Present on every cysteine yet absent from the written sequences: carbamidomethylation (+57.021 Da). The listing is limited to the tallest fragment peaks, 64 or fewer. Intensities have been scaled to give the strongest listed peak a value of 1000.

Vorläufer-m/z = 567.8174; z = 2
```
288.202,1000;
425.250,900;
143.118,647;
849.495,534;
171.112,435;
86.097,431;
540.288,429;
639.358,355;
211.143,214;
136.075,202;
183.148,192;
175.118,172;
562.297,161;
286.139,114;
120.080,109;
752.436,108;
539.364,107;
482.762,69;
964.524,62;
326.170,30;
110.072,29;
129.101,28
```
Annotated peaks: 175.118: y1 +R | 288.202: y2 +I | 540.288: y4 +HD | 639.358: y5 +V | 752.436: y6 +L | 849.495: y7 +P | 425.250: y7++ | 964.524: y8 +D | 482.762: y8++ | 171.112: b2 +GL | 286.139: b3 +D | 143.118: a2 | 183.148: int(PL-CO) | 211.143: int(PL) | 326.170: int(LDP) | 562.297: int(PLVHD) | 86.097: L/I immonium | 110.072: H immonium
Rank 1: GLDPLVHDIR (possible); else GIDPLVHDIR (possible)
I/L variants: identical fragment masses.
Measured neutral mass: 1133.620 Da

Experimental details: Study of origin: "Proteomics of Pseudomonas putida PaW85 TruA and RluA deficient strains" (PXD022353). Sample source (organism): Pseudomonas putida KT2440. Recorded for this sample: strain: PaW85 (KT2440 isogenic); material: whole cells; genotype: rluA deletion; medium: M9 glucose + casamino acids; time: mid-log phase. Digest: trypsin. Spectra were acquired on LTQ Orbitrap XL.